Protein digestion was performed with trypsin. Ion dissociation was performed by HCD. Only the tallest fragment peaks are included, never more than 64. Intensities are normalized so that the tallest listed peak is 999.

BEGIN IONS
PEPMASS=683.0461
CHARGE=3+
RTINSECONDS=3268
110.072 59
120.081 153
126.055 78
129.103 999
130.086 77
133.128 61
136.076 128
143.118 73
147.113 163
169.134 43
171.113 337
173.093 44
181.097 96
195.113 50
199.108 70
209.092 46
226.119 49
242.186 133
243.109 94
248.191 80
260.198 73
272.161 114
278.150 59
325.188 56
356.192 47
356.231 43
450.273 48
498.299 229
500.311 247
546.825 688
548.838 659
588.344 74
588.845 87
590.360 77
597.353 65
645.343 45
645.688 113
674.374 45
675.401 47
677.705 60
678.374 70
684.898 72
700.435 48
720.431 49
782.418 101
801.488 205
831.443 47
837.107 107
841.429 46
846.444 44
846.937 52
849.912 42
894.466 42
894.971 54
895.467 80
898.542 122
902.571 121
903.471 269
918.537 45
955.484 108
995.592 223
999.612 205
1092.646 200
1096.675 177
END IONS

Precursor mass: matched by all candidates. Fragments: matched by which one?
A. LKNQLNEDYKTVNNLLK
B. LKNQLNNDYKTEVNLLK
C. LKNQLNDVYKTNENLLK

A, sequence LKNQLNEDYKTVNNLLK.

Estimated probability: 0.99
Explained peaks: {"y1-18": 129.103, "y9(2+)": 546.825, "y15(2+)": 903.471, "y7": 801.488, "y9": 1092.646, "y1": 147.113, "b2": 242.186, "immonium Y": 136.076, "b8": 955.484, "y13(2+)": 782.418, "y15-17(2+) 13C": 895.467, "y1-17": 130.086, "y2": 260.198, "y15-17(2+)": 894.971, "y6": 700.435, "int(NQL)": 356.192, "y14(2+)": 846.444, "b3": 356.231, "b15(2+)": 894.466}